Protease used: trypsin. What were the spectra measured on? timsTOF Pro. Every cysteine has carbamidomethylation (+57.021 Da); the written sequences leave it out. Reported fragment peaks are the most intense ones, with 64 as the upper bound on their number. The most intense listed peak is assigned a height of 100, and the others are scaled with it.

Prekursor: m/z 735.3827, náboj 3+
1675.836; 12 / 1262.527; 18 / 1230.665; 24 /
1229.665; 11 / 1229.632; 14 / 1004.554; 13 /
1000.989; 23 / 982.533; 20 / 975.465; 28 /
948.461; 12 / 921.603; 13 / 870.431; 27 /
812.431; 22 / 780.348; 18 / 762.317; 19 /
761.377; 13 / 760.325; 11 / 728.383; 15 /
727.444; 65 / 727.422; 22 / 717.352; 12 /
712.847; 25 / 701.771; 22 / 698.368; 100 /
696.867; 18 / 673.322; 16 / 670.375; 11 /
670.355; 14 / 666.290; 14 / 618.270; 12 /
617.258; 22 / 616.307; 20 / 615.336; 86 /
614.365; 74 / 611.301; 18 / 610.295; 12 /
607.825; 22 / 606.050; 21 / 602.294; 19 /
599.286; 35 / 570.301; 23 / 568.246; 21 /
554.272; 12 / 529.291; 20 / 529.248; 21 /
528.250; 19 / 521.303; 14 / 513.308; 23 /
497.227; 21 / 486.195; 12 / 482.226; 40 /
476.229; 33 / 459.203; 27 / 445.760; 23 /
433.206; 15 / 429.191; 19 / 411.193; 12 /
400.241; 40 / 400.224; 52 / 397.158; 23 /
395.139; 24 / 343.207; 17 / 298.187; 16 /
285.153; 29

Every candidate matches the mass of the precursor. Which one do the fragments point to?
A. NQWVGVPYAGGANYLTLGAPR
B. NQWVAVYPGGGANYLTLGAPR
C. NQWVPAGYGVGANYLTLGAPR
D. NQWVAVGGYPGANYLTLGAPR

D, that is, NQWVAVGGYPGANYLTLGAPR. b and y ion matches: 9 for A, 11 for B, 9 for C and 15 for D.

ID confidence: almost certain, 99%
Assigned peaks:
343.207	y3
400.224	y4
513.308	y5
614.365	y6
727.444	y7
445.760	y8^2
1004.554	y9
1229.665	y12
615.336	y12^2
696.867	y13^2
429.191	b3
528.250	b4
599.286	b5
698.368	b6
975.465	b9
529.291	y10-H2O^2
616.307	PGANYL internal